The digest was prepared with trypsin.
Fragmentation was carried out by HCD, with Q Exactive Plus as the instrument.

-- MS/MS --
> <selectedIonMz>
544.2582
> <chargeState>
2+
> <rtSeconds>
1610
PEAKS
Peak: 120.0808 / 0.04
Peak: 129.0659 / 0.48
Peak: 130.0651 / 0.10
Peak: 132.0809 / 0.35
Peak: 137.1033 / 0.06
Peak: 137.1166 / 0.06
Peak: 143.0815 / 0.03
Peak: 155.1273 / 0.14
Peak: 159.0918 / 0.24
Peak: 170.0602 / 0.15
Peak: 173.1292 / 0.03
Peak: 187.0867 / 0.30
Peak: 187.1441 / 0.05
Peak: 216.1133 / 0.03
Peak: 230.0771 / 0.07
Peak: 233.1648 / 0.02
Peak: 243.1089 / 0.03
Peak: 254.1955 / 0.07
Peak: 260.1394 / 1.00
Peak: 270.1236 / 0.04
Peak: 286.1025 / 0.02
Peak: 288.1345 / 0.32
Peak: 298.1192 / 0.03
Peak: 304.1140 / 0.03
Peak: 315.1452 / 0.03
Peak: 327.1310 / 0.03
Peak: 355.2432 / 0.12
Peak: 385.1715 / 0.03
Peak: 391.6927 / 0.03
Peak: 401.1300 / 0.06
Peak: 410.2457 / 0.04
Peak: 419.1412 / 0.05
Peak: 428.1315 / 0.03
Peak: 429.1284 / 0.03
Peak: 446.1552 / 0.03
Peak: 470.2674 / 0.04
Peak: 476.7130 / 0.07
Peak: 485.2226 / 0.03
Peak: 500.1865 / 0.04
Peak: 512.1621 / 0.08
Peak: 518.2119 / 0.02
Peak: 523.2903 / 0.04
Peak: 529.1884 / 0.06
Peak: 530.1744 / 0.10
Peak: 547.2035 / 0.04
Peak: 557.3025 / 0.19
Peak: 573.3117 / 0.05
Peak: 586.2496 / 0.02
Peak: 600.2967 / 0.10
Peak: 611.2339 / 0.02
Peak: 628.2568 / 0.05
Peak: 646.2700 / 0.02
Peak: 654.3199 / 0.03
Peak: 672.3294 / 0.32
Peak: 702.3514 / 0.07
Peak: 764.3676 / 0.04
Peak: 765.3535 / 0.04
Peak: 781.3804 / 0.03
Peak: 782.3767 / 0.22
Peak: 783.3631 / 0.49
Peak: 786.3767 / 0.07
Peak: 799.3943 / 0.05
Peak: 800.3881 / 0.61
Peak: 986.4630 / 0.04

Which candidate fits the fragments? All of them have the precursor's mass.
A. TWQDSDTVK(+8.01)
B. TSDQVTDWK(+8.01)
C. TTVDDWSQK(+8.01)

Option: A; peptide: TWQDSDTVK(+8.01). Matched b and y ions: 9 for A, 3 for B and 2 for C.

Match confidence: fairly high
Identified fragments:
a2 260.1394
y7 800.3881
y7-17 783.3631
y6 672.3294
b2 288.1345
Imm-W 159.0918
y7-18 782.3767
y5 557.3025
y1 155.1273
y3 355.2432
y2 254.1955
y1-18 137.1166
DSDT internal 419.1412
y8 986.4630
y4 470.2674
b2-18 270.1236
y7-18(2+) 391.6927
y8-17(2+) 485.2226
SDT internal 304.1140
QDSD internal 446.1552
WQ internal 315.1452
y6-18 654.3199
SDT-18 internal 286.1025